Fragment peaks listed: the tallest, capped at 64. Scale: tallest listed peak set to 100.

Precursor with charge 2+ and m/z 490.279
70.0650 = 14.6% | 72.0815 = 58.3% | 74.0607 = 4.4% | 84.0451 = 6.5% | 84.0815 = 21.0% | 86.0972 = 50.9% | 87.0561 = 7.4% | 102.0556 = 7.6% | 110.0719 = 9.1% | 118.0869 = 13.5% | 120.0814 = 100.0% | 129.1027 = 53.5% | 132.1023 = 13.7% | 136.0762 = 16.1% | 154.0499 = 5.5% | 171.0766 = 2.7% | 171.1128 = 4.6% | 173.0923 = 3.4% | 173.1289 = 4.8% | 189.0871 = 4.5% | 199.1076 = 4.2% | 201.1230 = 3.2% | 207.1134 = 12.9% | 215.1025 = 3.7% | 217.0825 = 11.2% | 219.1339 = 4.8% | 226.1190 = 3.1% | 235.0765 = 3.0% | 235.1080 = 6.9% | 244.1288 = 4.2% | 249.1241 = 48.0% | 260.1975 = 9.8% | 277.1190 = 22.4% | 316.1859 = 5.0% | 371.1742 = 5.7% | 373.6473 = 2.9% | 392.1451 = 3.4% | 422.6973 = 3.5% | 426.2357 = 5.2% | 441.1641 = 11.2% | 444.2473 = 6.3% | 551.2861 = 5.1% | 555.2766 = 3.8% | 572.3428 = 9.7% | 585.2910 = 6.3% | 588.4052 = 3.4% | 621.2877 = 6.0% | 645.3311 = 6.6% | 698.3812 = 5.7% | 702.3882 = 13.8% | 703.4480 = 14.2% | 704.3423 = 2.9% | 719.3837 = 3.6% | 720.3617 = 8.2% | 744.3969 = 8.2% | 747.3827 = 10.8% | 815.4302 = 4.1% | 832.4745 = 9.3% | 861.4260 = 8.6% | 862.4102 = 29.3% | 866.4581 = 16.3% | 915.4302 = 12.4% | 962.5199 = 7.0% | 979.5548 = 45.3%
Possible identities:
1. FEDKTVKL | 99%
Explained intensity: 55%
Cleavages seen: 6 of 7
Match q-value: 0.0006
Measured neutral mass: 978.543 Da
Labelled peaks: 132.1023 is y1 | 260.1975 is y2 | 588.4052 is y5 | 703.4480 is y6 | 832.4745 is y7 | 277.1190 is b2 | 392.1451 is b3 | 621.2877 is b5 | 720.3617 is b6 | 249.1241 is a2 | 979.5548 is p | 173.1289 is int(TV-28) | 201.1230 is int(TV) | 244.1288 is int(DK) | 444.2473 is int(DKTV) | 72.0815 is V immonium | 74.0607 is T immonium | 84.0451 is E-18 immonium | 84.0815 is K-17 immonium | 86.0972 is L/I immonium | 102.0556 is E immonium | 120.0814 is F immonium

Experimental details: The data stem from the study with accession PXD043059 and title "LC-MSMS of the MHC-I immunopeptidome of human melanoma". The sample was sourced from Homo sapiens. Recorded for this sample: extract: MHC class I immunoprecipitated peptides. Data were acquired on peptides that had not been treated with a protease. Measured on orbitrap.